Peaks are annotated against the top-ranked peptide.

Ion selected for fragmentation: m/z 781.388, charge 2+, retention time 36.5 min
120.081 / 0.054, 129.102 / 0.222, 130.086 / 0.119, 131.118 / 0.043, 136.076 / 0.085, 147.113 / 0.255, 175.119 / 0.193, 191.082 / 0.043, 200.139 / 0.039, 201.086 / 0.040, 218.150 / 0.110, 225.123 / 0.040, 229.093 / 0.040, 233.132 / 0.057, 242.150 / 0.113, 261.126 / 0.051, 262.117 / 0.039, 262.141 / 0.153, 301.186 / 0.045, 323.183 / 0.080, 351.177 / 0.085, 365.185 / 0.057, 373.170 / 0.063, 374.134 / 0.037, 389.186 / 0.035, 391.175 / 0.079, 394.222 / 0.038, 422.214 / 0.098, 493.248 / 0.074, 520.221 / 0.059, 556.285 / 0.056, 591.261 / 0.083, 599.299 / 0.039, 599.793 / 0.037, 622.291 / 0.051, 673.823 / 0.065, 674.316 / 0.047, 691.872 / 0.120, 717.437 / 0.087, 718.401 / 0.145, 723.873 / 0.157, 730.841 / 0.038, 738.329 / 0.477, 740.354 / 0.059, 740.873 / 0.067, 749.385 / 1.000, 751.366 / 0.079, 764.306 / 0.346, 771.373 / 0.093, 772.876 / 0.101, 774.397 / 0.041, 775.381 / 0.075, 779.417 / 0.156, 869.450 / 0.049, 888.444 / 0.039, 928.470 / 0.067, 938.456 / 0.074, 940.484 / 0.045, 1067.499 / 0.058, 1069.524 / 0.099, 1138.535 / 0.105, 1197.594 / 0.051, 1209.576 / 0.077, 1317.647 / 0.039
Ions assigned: 147.113 [y1]; 218.150 [y2]; 365.185 [y3]; 493.248 [y4]; 622.291 [y5]; 723.873 [y13^2+]; 556.285 [b5]; 940.484 [b9]; 1069.524 [b10]; 1197.594 [b11]; 599.299 [b11^2+]; 129.102 [y1-H2O]; 130.086 [y1-NH3]; 200.139 [y2-H2O]; 301.186 [y3-CH4SO]; 691.872 [y13-CH4SO^2+]; 749.385 [parent-CH4SO^2+]; 772.876 [parent-NH3^2+]
Putative peptide: DNGIRPSSLEQM(+15.99)AK
Conf.: almost certain
Alternatives: n/a
Chemical formula: C63H108N20O24S
Explained intensity: 40%
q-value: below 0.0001
Source protein: Trifunctional enzyme subunit beta, mitochondrial (HADHB, P55084)
Residues: 278-291
Species: Homo sapiens
Measured neutral mass: 1560.761 Da

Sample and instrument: Biological source: Homo sapiens. Experimental condition: strain: SUM159; material: cancer cells; resistance: MZ1-resistant; extract: total proteome. Cleavage enzyme: trypsin. Peptide fragmentation: HCD.